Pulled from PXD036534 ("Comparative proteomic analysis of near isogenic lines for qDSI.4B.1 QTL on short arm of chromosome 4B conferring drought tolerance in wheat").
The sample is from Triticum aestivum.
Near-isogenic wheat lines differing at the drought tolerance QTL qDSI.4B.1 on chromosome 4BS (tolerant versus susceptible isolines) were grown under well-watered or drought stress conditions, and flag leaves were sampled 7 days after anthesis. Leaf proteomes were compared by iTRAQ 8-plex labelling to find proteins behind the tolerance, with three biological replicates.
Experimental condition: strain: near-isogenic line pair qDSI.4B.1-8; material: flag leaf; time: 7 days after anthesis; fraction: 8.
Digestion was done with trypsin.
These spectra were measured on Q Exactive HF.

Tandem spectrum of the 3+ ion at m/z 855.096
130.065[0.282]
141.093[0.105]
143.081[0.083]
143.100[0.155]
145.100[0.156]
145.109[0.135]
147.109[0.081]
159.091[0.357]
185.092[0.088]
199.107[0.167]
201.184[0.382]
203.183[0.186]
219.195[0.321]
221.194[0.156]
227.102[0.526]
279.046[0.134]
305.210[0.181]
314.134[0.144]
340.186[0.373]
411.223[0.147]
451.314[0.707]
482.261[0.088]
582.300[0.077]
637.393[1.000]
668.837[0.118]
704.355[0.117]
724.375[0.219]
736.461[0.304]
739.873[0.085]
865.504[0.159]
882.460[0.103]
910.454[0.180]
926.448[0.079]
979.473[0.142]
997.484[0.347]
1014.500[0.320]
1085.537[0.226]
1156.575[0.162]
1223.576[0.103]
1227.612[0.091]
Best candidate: AAC[+45.9877]K[+304.2054]WSPELAAAC[+45.9877]EVWK[+304.2054]
Confidence in the match: confident, 99%
Mods: methylthio (MMTS) blocking on C3, an iTRAQ 8-plex tag on K4, methylthio (MMTS) blocking on C13 and an iTRAQ 8-plex tag on K17; Elemental formula: C100[13C]14H179N27[15N]2O29S4; Backbone bonds with an ion: 13 of 16; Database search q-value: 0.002; Order not fixed by the main ion series: C3-K4, P7-E8
Explained peaks:
  143.081 b2+
  159.091 immonium W
  185.092 SP internal
  199.107 PE-CO internal
  227.102 PE internal
  279.046 C[+45.9877]E internal
  305.210 whole tag
  314.134 SPE internal
  340.186 PEL internal
  411.223 PELA internal
  451.314 y1+
  482.261 PELAA internal
  582.300 C[+45.9877]K[+304.2054] internal
  637.393 y2+
  668.837 b9++
  704.355 b10++
  724.375 b4+
  736.461 y3+
  739.873 b11++
  865.504 y4+
  882.460 a5+
  910.454 b5+
  979.473 b6-H2O+
  997.484 b6+
  1014.500 y5+
  1085.537 y6+
  1156.575 y7+
  1223.576 b8+
  1227.612 y8+